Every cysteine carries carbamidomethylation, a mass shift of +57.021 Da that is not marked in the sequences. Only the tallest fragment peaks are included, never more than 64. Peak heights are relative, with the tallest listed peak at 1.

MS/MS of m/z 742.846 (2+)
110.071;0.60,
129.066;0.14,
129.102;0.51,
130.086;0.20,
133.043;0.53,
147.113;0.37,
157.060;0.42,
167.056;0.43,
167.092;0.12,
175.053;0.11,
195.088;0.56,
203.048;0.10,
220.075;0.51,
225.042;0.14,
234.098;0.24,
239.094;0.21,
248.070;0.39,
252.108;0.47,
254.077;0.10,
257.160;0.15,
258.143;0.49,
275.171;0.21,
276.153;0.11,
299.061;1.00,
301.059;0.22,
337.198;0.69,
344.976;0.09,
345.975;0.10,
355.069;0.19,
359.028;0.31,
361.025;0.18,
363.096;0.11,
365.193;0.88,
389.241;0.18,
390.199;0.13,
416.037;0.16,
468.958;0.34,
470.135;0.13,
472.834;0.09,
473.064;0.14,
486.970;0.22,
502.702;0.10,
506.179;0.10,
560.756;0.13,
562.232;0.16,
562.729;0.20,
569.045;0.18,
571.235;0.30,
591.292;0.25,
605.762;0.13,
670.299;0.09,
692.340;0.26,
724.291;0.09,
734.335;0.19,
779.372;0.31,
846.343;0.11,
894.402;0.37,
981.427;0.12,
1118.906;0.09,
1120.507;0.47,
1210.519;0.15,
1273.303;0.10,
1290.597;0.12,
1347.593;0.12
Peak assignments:
- y1, 147.113
- y2, 275.171
- y3, 390.199
- y10, 1120.507
- y10++, 560.756
- y12, 1290.597
- b2, 195.088
- b3, 252.108
- b4, 365.193
- b12, 1210.519
- b12++, 605.762
- y1-H2O, 129.102
- y1-NH3, 130.086
- y2-H2O, 257.160
- y2-NH3, 258.143
- b3-H2O, 234.098
- a2, 167.092
- a4, 337.198
- precursor-NH3++, 734.335
- imm H, 110.071
- imm C(cam), 133.043
Sequences that fit:
1. HGGLPCSGSNKDQK (fairly confident)
PTMs: only the fixed ones; Bonds covered: 6 of 13; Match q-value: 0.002; From protein: Properdin-like (LOC106572045, A0A1S3MDI6); Location: 285-298

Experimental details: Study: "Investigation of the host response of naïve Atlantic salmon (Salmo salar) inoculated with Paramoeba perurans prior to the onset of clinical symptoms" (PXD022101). Sample: Salmo salar. Sample details: material: blood serum. Proteolysis: trypsin. Note that the data were acquired on Q Exactive with HCD fragmentation.